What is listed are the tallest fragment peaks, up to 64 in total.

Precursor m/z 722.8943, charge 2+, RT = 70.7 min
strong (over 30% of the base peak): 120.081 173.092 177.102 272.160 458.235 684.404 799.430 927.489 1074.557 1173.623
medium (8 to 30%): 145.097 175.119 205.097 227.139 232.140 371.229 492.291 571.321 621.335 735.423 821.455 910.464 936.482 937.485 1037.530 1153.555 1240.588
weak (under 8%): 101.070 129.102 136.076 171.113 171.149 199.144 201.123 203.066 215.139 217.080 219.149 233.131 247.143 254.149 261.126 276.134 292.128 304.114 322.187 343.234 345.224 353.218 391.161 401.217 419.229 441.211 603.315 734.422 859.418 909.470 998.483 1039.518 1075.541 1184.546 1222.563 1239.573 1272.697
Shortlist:
1. TAVVFQDLLPEGR	very high, 99%
Modifications: none | Formula: C65H105N17O20
Peak labels: 1074.557 = y9 | 458.235 = y4 | 272.160 = b3 | 173.092 = b2 | 927.489 = y8 | 1173.623 = y10 | 799.430 = y7 | 120.081 = Imm-F | 684.404 = y6 | 571.321 = y5 | 232.140 = y2 | 371.229 = b4 | 145.097 = a2 | 175.119 = y1 | 910.464 = y8-NH3 | 1272.697 = y11 | 171.149 = int(VV-CO) | 441.211 = y4-NH3 | 391.161 = int(FQD) | 199.144 = int(VV) | 343.234 = a4 | 276.134 = int(FQ) | 219.149 = int(VF-CO) | 247.143 = int(VF) | 909.470 = y8-H2O | 254.149 = b3-H2O | 101.070 = Imm-Q | 171.113 = int(AV) | 353.218 = b4-H2O
Looks chimeric with: GFSDTDSIEGLFR, 2+, precursor 722.34. Ions: 205.097 = b2 | 292.128 = b3 | 322.187 = y2 | 492.291 = y4 | 621.335 = y5 | 734.422 = y6 | 821.455 = y7 | 936.482 = y8 | 1037.530 = y9

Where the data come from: Source organism: Sordaria macrospora. Digest: trypsin.